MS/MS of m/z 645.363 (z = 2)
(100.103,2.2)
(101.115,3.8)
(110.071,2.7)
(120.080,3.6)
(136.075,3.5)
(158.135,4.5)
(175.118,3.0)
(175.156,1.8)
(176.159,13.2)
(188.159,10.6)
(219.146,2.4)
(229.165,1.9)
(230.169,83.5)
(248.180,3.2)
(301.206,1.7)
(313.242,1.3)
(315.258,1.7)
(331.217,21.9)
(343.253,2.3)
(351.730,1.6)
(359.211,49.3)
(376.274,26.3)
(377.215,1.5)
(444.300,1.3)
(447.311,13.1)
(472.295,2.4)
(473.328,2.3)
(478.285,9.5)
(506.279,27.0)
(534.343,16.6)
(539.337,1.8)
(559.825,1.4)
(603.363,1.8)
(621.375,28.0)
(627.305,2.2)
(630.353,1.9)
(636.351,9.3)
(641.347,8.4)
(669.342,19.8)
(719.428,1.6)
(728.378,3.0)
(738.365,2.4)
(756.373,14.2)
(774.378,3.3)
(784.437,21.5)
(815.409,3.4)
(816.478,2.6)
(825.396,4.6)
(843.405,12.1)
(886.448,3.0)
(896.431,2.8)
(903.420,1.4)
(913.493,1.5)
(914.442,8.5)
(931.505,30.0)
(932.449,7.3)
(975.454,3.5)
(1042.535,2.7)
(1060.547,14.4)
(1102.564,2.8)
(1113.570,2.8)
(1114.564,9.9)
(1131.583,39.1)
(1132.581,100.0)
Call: [TMT6plex]-EFYSSAK[TMT6plex]
Probability correct: 99%
Lower-ranked matches: none
Molecular formula: C54[13C]8H94N10[15N]2O17
From protein: Uncharacterized protein (NEMVEDRAFT_v1g171940, A7SLQ1)
Location: 818-824
Residues the ladder does not order: none
Assigned peaks: 376.274 y1, 447.311 y2, 534.343 y3, 621.375 y4, 784.437 y5, 931.505 y6, 359.211 b1, 506.279 b2, 669.342 b3, 756.373 b4, 843.405 b5, 914.442 b6, 603.363 y4-H2O, 913.493 y6-H2O, 738.365 b4-H2O, 825.396 b5-H2O, 896.431 b6-H2O, 331.217 a1, 478.285 a2, 641.347 a3, 728.378 a4, 815.409 a5, 886.448 a6, 636.351 parent-H2O++, 120.080 imm(F), 136.075 imm(Y), 230.169 intact tag

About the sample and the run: Origin (species): Nematostella vectensis. The sample: material: decellularized mesoglea (extracellular matrix). Peptides were produced with trypsin as the protease. The instrument was Q Exactive.